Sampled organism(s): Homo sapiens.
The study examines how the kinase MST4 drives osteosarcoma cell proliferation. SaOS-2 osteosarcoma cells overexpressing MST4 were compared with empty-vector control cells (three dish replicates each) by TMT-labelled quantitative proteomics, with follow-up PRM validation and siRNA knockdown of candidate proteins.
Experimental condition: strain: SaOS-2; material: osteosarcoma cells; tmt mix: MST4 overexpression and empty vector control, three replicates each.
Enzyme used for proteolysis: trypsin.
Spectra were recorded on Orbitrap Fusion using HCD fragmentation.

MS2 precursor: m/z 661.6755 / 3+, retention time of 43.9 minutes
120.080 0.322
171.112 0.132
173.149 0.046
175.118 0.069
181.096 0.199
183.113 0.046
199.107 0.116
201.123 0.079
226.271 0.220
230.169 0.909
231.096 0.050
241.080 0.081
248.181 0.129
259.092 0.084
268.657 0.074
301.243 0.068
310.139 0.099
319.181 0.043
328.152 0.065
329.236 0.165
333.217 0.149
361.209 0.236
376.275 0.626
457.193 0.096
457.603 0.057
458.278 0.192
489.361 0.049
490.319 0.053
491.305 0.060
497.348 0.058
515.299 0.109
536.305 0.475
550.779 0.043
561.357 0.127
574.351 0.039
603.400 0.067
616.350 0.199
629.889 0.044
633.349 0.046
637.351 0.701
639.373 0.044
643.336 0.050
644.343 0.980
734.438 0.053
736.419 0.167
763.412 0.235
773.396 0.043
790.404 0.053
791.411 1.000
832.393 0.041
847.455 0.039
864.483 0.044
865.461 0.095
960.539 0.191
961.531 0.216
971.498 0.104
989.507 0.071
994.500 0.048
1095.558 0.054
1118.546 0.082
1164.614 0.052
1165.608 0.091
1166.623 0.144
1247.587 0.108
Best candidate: [TMT6plex]-VEGEFPTEEVTC[Carbamidomethyl]K[TMT6plex] (very strong)
Mods: a TMT 6/10/11-plex tag on the N-terminus, carbamidomethylation on C12 and a TMT 6/10/11-plex tag on K13
Monoisotopic mass: 1982.0072 Da
Precursor error: -1.3 ppm
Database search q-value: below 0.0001
Protein: Pseudouridylate synthase RPUSD2 (RPUSD2, Q8IZ73)
Protein positions: 310-322
Species: Homo sapiens
Neutral mass: 1982.005 Da
Stretches of unproven order: none
Annotated peaks: y1 (376.275), y2 (536.305), y2^2 (268.657), y3 (637.351), y3^2 (319.181), y4 (736.419), y5 (865.461), y6 (994.500), y7 (1095.558), b1 (329.236), b2 (458.278), b3 (515.299), b4 (644.343), b5 (791.411), b7 (989.507), b8 (1118.546), b9 (1247.587), y5-H2O (847.455), b5-H2O (773.396), b7-H2O (971.498), a1 (301.243), a4 (616.350), a5 (763.412), internal PT-CO (171.112), internal PT-H2O (181.096), internal VT-H2O (183.113), internal PT (199.107), internal VT (201.123), internal TE (231.096), internal EE-H2O (241.080), internal EE (259.092), internal PTEE (457.193), F immonium (120.080), tag ion (230.169)